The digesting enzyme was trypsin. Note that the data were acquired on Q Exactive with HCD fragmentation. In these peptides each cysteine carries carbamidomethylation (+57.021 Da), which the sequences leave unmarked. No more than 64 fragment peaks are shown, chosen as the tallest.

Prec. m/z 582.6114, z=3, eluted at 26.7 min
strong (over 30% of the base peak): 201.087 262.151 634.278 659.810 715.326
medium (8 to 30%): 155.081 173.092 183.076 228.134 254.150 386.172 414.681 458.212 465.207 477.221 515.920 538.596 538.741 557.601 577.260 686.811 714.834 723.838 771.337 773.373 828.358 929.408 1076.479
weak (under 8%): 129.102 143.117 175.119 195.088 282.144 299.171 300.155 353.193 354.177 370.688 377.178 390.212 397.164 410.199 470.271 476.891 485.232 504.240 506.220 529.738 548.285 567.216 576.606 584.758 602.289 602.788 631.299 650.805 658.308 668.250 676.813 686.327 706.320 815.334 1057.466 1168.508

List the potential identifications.
EAVQK(gg)FTGHGAEDSR
Probability correct: 0.99

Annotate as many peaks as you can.
a2 = 173.092, y1 = 175.119, b2-H2O = 183.076, internal GH = 195.088, b2 = 201.087, internal VQ = 228.134, y2 = 262.151, b3-H2O = 282.144, internal AVQ = 299.171, b3 = 300.155, y3 = 377.178, y7++ = 386.172, internal K(gg)F = 390.212, b4-H2O = 410.199, y8++ = 414.681, y9++ = 465.207, internal VQK(gg) = 470.271, y4 = 506.220, y13+++ = 515.920, y10-H2O++ = 529.738, y10++ = 538.741, internal K(gg)FTG = 548.285, prec-H2O+++ = 576.606, y5 = 577.260, y6 = 634.278, y11-H2O++ = 650.805, y11++ = 659.810, b12-NH3++ = 676.813, y12-H2O++ = 714.834, y12-NH3++ = 715.326, y12++ = 723.838, y7 = 771.337, y13++ = 773.373, y8 = 828.358, y9 = 929.408, y10 = 1076.479